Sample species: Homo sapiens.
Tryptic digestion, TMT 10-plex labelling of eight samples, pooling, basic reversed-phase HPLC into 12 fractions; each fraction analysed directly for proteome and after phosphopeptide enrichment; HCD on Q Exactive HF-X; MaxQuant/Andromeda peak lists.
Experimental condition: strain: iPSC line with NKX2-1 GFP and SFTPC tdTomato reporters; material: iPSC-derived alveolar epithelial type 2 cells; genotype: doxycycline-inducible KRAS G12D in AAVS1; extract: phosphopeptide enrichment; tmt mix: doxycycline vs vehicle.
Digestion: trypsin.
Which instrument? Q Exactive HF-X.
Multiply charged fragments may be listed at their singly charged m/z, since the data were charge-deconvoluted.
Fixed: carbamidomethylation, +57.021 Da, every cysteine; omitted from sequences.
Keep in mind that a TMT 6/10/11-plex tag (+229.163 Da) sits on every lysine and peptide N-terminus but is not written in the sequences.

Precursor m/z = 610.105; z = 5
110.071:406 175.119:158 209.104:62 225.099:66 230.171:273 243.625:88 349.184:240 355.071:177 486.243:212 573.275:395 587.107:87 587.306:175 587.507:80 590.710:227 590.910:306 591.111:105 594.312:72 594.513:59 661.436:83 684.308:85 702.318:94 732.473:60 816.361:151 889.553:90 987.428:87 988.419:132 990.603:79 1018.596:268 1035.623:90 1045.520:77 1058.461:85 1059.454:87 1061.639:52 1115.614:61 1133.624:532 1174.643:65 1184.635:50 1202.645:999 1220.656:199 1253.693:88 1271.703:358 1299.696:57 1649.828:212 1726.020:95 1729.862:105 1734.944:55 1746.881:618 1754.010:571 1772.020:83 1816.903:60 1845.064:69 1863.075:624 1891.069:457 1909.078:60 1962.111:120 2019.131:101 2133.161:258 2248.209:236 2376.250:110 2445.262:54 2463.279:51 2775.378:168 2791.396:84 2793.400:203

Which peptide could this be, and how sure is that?
GTKGSEDS[+79.9663]PPKHAGNNESHSSR, 99%

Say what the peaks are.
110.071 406 H immonium
175.119 158 y1+
209.104 62 int. HA
225.099 66 int. SH
230.171 273 whole tag
243.625 88 y4++
349.184 240 y3+
355.071 177 ?
486.243 212 y4+
573.275 395 y5+
587.107 87 ?
587.306 175 ?
587.507 80 ?
590.710 227 ?
590.910 306 ?
591.111 105 ?
594.312 72 ?
594.513 59 ?
661.436 83 ?
684.308 85 y6-H2O+
702.318 94 y6+
732.473 60 ?
816.361 151 y7+
889.553 90 b5+
987.428 87 y9+
988.419 132 ?
990.603 79 a6+
1018.596 268 b6+
1035.623 90 ?
1045.520 77 ?
1058.461 85 y10+
1059.454 87 ?
1061.639 52 ?
1115.614 61 b7-H2O+
1133.624 532 b7+
1174.643 65 ?
1184.635 50 ?
1202.645 999 b8-H3PO4+
1220.656 199 ?
1253.693 88 ?
1271.703 358 ?
1299.696 57 b9-H3PO4+
1649.828 212 y13+
1726.020 95 ?
1729.862 105 y14-NH3+
1734.944 55 ?
1746.881 618 y14+
1754.010 571 b11-H3PO4+
1772.020 83 ?
1816.903 60 ?
1845.064 69 ?
1863.075 624 ?
1891.069 457 b12-H3PO4+
1909.078 60 ?
1962.111 120 b13-H3PO4+
2019.131 101 b14-H3PO4+
2133.161 258 b15-H3PO4+
2248.209 236 ?
2376.250 110 b17-H3PO4+
2445.262 54 ?
2463.279 51 b18-H3PO4+
2775.378 168 ?
2791.396 84 ?
2793.400 203 ?